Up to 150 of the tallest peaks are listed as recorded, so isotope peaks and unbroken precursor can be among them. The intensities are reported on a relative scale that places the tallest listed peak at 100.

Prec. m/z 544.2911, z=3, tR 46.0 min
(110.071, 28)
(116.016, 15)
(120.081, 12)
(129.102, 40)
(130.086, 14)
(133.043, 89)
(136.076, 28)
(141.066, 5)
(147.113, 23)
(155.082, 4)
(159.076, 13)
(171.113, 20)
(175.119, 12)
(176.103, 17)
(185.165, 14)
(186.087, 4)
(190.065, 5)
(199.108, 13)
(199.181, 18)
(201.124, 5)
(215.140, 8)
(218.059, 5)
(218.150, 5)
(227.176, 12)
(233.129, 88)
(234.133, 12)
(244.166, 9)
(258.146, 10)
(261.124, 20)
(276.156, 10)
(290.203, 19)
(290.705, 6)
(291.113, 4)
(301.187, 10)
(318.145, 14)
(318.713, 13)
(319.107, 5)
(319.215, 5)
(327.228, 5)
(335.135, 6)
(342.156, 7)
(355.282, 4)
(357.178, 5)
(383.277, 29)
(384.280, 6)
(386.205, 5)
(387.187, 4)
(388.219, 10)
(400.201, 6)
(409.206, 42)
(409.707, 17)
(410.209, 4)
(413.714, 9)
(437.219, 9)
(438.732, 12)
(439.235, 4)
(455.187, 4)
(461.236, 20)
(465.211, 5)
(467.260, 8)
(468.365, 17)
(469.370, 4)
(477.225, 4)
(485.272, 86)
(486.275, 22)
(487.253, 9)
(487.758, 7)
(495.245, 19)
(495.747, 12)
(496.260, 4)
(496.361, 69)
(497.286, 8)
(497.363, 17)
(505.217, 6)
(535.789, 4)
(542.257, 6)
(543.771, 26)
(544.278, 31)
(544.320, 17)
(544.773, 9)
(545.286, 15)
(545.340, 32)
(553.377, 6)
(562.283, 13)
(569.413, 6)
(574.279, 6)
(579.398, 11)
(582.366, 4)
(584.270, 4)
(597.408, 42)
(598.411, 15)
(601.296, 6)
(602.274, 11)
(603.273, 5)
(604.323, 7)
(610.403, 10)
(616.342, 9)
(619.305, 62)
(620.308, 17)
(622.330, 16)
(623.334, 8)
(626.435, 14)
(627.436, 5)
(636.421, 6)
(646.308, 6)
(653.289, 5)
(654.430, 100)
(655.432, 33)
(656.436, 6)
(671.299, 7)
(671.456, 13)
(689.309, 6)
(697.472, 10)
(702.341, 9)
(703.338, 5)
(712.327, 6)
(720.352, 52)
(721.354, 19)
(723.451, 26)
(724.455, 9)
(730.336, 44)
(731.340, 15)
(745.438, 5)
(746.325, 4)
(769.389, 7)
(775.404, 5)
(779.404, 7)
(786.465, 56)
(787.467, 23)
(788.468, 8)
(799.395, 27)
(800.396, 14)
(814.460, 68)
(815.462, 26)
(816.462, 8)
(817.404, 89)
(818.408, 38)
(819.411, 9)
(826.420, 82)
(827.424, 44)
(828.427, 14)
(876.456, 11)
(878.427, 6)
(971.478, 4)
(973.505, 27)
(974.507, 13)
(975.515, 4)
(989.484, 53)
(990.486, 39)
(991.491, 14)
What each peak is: {"654.43": "b6", "817.40": "y8", "133.04": "C(cam) immonium", "496.36": "b4", "814.46": "b7", "619.31": "y6", "786.47": "a7", "720.35": "y7", "409.21": "y8^2", "597.41": "b5", "129.10": "y1-H2O", "818.41": "y8+i", "655.43": "b6+i", "383.28": "b3", "799.40": "y8-H2O", "815.46": "b7+i", "147.11": "y1", "787.47": "a7+i", "461.24": "y4", "290.20": "b5-H2O^2", "721.35": "y7+i", "620.31": "y6+i", "468.37": "a4", "497.36": "b4+i", "409.71": "y8^2+i", "598.41": "b5+i", "626.44": "a6", "130.09": "y1-NH3", "800.40": "y8-H2O+i", "318.71": "b6-H2O^2", "562.28": "y5", "579.40": "b5-H2O", "602.27": "y6-NH3", "258.15": "y2-H2O", "276.16": "y2", "819.41": "y8+2i", "702.34": "y7-H2O", "788.47": "a7+2i", "816.46": "b7+2i", "601.30": "y6-H2O", "542.26": "int. PTGTGQ", "384.28": "b3+i", "656.44": "b6+2i", "569.41": "a5", "400.20": "y8-H2O^2", "290.71": "b5-H2O^2+i", "636.42": "b6-H2O", "357.18": "int. PTGT", "319.22": "b6-H2O^2+i", "386.21": "y3-H2O", "703.34": "y7-H2O+i", "627.44": "a6+i", "319.11": "int. TGC(+57.02)", "603.27": "y6-NH3+i", "410.21": "y8^2+2i", "387.19": "y3-NH3", "355.28": "a3", "469.37": "a4+i"}
Interpretation: RILITGC(+57.02)PTGTGQEK
Confidence in the match: 0.99
Close rivals: none
Modified residues: carbamidomethylation on C7 | Molecular formula: C68H119N21O23S | Monoisotopic mass: 1629.8508 Da | Precursor mass error: +0.4 ppm | Share of listed intensity explained: 49% | Bonds covered: 11 of 14 | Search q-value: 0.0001 | Protein match: 2-hydroxyacyl-CoA dehydratase (GQ588_12615, A0A857DJ96) | Taxon: Dehalobacter restrictus | Measured neutral mass: 1629.851 Da | Order taken from the database: R1-L3, G12-Q13

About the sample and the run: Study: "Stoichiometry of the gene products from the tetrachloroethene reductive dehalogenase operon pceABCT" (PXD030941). The sample was obtained from Dehalobacter restrictus. Protease: trypsin. Mass spectrometer Orbitrap Exploris 480, fragmentation HCD.